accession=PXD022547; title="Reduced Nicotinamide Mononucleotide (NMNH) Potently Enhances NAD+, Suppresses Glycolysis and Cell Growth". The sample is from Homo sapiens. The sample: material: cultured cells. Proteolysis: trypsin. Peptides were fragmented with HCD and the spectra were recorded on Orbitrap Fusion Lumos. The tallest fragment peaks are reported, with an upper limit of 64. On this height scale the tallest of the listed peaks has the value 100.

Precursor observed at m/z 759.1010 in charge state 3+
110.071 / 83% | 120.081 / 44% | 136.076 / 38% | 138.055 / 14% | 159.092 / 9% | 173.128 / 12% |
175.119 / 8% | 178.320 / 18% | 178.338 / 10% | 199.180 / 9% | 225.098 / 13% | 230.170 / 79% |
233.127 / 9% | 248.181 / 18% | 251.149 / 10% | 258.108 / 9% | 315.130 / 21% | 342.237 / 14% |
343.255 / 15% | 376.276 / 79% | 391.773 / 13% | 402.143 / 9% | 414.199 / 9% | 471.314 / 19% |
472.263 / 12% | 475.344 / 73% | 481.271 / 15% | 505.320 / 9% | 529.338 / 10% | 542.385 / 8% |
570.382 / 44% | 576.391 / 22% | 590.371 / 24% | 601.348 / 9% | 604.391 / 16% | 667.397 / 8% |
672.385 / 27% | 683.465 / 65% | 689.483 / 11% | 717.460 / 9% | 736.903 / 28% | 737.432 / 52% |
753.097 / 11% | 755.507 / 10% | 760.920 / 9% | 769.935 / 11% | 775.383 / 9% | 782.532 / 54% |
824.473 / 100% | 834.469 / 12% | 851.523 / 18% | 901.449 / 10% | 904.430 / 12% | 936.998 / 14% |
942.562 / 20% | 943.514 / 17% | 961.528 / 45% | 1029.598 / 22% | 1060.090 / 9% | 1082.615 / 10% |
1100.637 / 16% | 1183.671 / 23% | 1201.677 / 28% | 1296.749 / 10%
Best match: (+229.16)-LQVIVC(+57.02)SATLHSFDVK(+229.16) [firm]
PTMs: a TMT 6/10/11-plex tag on the N-terminus, carbamidomethylation on C6 and a TMT 6/10/11-plex tag on K16
Monoisotopic mass: 2274.2812 Da
Precursor error: +0.0 ppm
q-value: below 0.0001
Source protein: ATP-dependent RNA helicase DDX1 (DDX1, Q92499)
Position in protein: 401-416
Ions assigned: 376.276 = y1; 475.344 = y2; 590.371 = y3; 824.473 = y5; 961.528 = y6; 481.271 = y6^2; 343.255 = b1; 471.314 = b2; 570.382 = b3; 683.465 = b4; 782.532 = b5; 942.562 = b6; 1029.598 = b7; 1100.637 = b8; 1201.677 = b9; 769.935 = b12^2; 943.514 = y6-18; 472.263 = y6-18^2; 1082.615 = b8-18; 1183.671 = b9-18; 1296.749 = b10-18; 760.920 = b12-18^2; 834.469 = b13-18^2; 542.385 = a3; 753.097 = prec-18^3; 225.098 = HS internal; 251.149 = LH internal; 110.071 = imm H; 120.081 = imm F; 230.170 = whole tag